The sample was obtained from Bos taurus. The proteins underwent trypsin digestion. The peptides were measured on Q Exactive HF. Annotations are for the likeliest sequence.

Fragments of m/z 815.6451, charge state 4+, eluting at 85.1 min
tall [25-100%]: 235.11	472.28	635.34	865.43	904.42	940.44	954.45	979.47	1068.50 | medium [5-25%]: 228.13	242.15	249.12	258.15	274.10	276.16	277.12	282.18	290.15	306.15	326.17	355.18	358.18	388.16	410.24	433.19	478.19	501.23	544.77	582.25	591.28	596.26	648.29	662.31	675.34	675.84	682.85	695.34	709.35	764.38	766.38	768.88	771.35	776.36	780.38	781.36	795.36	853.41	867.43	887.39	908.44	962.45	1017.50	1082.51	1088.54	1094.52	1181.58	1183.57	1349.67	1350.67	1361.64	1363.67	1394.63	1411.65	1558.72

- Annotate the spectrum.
  y2 (276.16); y4 (472.28); y5 (635.34); y6 (764.38); y7 (865.43); y8 (979.47); y10 (1183.57); y13 (1411.65); y14 (1558.72); b2 (235.11); b3 (306.15); b5 (478.19); b6 (591.28); b7 (662.31); b8 (776.36); b9 (904.42); b10 (1017.50); b11 (1088.54); b14 (1361.64); y2-H2O (258.15); y8-NH3 (962.45); y13-NH3 (1394.63); y14-NH3++ (771.35); b9-NH3 (887.39); internal-VQ (228.13); internal-QL (242.15); internal-ASD (274.10); internal-PVE (326.17)

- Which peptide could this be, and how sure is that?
  AYAGDIANQLASDAVQIFGGNGFNTEYPVEK - 99%

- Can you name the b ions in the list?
  b2, b3, b5, b6, b7, b8, b9, b10, b11 and b14.